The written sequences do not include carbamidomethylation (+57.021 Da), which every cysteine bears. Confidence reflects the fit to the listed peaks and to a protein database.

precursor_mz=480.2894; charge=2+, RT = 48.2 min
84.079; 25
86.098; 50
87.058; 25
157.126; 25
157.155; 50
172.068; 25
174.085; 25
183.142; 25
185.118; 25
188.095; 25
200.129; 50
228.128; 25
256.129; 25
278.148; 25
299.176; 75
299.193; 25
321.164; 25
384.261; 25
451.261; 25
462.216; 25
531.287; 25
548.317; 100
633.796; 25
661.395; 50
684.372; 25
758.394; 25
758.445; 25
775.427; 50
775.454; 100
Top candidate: ALNLPLYR [confident]
Modifications: none
Formula: C45H74N12O11
Share of listed intensity explained: 40%
Protein match: Enolase (eno, P48285)
Taxon: Helicobacter pylori
Order not fixed by the main ion series: A1-L2, L6-R8
Annotated peaks: 451.261 -> y3; 548.317 -> y4; 661.395 -> y5; 775.454 -> y6; 299.176 -> b3; 531.287 -> y4-NH3; 86.098 -> immonium L/I

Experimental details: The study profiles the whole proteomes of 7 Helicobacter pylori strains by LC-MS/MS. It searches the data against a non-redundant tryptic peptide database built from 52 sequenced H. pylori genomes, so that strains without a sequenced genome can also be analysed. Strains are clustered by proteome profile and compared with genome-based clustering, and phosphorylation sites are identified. Sample details: organism: Helicobacter pylori. Proteolysis was carried out with trypsin.